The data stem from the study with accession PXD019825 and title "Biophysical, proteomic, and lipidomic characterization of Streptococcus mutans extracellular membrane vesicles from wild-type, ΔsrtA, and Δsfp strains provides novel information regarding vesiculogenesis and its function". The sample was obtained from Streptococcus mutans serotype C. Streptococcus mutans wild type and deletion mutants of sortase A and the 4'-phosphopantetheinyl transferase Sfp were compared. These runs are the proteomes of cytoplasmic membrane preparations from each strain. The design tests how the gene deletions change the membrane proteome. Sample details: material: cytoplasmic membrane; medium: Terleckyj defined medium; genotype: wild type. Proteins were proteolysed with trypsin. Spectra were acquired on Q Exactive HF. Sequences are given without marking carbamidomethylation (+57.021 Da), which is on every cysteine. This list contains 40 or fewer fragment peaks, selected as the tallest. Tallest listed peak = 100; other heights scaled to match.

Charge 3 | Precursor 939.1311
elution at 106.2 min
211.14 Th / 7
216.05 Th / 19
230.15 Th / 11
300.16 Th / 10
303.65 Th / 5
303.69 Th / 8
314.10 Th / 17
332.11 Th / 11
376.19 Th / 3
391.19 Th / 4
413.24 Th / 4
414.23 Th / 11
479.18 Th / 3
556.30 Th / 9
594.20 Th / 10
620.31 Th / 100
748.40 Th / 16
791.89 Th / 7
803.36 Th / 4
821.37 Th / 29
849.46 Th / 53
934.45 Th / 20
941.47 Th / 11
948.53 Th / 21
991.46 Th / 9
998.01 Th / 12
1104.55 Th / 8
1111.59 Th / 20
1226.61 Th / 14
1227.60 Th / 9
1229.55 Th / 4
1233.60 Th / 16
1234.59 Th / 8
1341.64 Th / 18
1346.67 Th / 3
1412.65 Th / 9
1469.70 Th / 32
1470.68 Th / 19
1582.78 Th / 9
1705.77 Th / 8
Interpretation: DSEFDKVIGLEIGADDYVTKPFSNR (0.99)
Formula: C125H191N31O43; Error: +0.1 ppm; Matched intensity: 83%; Bond coverage: 18 of 24; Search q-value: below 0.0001; Source protein: Transcriptional regulatory protein WalR (covR, Q93MY4); Taxon: Streptococcus mutans; Order taken from the database: D1-E3, K6-V7, P21-F22, S23-R25
Peak identities: internal TK (230.15), internal GLE (300.16), b3-H2O (314.10), b3 (332.11), y3 (376.19), internal FDK (391.19), internal IGLE (413.24), b4 (479.18), y9++ (556.30), b5 (594.20), y5 (620.31), y6 (748.40), y14++ (791.89), b7-H2O (803.36), b7 (821.37), y7 (849.46), b8 (934.45), y17++ (941.47), y8 (948.53), b9 (991.46), y18++ (998.01), b10 (1104.55), y9 (1111.59), y10 (1226.61), b11 (1233.60), y11 (1341.64), b12 (1346.67), y12 (1412.65), y13 (1469.70), y14 (1582.78)